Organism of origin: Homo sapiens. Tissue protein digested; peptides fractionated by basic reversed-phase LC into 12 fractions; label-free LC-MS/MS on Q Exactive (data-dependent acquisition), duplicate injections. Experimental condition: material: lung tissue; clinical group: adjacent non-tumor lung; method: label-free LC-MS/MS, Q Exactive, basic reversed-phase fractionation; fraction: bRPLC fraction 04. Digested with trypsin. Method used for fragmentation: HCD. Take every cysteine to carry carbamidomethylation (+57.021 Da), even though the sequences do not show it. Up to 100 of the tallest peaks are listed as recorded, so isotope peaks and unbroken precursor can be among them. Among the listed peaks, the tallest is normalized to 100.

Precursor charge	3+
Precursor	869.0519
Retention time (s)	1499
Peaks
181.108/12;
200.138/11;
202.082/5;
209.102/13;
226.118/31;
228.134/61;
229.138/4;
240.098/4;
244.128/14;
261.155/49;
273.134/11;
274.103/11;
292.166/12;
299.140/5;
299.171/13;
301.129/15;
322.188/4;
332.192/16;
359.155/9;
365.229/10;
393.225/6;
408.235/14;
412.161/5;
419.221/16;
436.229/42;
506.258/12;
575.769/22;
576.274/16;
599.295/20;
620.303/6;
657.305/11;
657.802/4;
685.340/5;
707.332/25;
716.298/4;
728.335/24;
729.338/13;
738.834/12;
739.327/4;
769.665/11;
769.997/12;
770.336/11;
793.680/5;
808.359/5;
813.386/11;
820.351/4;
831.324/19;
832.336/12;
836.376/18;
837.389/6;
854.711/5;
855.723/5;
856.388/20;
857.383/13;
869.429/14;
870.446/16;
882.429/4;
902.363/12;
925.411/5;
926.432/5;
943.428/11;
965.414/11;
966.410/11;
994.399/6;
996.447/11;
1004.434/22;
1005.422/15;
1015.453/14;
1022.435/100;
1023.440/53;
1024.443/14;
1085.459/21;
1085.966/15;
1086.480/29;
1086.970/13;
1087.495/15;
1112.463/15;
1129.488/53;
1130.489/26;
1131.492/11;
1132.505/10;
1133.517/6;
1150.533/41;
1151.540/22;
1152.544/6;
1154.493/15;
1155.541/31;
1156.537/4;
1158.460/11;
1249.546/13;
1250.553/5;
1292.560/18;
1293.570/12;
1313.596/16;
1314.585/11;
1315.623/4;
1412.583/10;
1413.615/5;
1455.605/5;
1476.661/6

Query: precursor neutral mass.
2604.134 Da, where the mass equals 3 times (m/z − 1.00728).

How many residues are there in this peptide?
A total of 23 residues.

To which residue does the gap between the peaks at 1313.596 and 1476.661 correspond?
The step is 163.065; tyrosine (Y) has residue mass 163.063 and matches it.

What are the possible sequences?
{"(carb)-AIAHYEQSADYYKGEESNSSANK": "secure"}

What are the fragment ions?
* 181.108 = int(AH-CO)
* 200.138 = a2
* 202.082 = int(SN)
* 209.102 = int(AH)
* 228.134 = b2
* 229.138 = b2 M+1
* 244.128 = y2-NH3
* 261.155 = y2
* 273.134 = int(HY-CO)
* 274.103 = int(SAD)
* 292.166 = int(YK)
* 299.171 = b3
* 301.129 = int(HY)
* 322.188 = int(IAH)
* 332.192 = y3
* 408.235 = a4
* 419.221 = y4
* 436.229 = b4
* 506.258 = y5
* 575.769 = y11^2
* 576.274 = y11^2 M+1
* 599.295 = b5
* 620.303 = y6
* 657.305 = y12^2
* 657.802 = y12^2 M+1
* 707.332 = y7
* 728.335 = b6
* 729.338 = b6 M+1
* 738.834 = y13^2
* 769.665 = y20^3
* 769.997 = y20^3 M+1
* 770.336 = y20^3 M+2
* 836.376 = y8
* 856.388 = b7
* 857.383 = b7 M+1
* 925.411 = b8-H2O
* 943.428 = b8
* 965.414 = y9
* 966.410 = y9 M+1
* 996.447 = b9-H2O
* 1004.434 = y10-H2O
* 1005.422 = y10-NH3
* 1022.435 = y10
* 1023.440 = y10 M+1
* 1024.443 = y10 M+2
* 1085.459 = y19^2
* 1085.966 = y19^2 M+1
* 1112.463 = b10-NH3
* 1129.488 = b10
* 1130.489 = b10 M+1
* 1131.492 = b10 M+2
* 1132.505 = b10 M+3
* 1150.533 = y11
* 1151.540 = y11 M+1
* 1152.544 = y11 M+2
* 1292.560 = b11
* 1293.570 = b11 M+1
* 1313.596 = y12
* 1455.605 = b12
* 1476.661 = y13